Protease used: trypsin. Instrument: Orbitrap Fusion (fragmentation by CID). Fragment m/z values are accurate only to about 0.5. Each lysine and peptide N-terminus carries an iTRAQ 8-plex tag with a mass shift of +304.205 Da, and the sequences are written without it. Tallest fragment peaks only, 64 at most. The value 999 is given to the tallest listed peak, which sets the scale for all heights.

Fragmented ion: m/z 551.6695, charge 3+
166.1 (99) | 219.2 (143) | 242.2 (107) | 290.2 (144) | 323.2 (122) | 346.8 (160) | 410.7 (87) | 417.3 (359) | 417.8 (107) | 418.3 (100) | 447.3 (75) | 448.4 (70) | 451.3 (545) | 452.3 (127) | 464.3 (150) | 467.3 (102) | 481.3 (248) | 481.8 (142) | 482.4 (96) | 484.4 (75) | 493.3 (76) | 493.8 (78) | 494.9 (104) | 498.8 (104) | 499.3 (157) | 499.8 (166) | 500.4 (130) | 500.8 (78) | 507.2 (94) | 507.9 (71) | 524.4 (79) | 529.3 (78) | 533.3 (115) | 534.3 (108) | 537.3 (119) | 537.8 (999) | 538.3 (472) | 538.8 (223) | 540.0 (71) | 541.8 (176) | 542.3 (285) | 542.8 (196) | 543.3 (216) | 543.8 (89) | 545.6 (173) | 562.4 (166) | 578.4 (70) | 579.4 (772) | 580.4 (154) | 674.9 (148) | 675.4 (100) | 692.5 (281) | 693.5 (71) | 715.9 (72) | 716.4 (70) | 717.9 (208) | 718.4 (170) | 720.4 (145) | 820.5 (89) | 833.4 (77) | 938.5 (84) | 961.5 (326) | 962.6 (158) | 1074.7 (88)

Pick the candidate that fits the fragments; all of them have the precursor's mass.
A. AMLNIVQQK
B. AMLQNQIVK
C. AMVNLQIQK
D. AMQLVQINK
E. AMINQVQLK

C, AMVNLQIQK. b and y ions matched to peaks: 5 for A, 2 for B, 14 for C, 2 for D and 5 for E.

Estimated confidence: 0.99
Labelled peaks: 290.2 (y2(2+)) | 346.8 (y3(2+)) | 410.7 (y4(2+)) | 417.3 (b5(2+)) | 451.3 (y1) | 452.3 (y1+i) | 467.3 (y5(2+)) | 481.3 (b6(2+)) | 507.2 (b2) | 524.4 (y6(2+)) | 537.8 (b7(2+)) | 578.4 (a3) | 579.4 (y2) | 580.4 (y2+i) | 675.4 (y3-17) | 692.5 (y3) | 693.5 (y3+i) | 720.4 (b4) | 820.5 (y4) | 833.4 (b5) | 961.5 (b6) | 962.6 (b6+i) | 1074.7 (b7)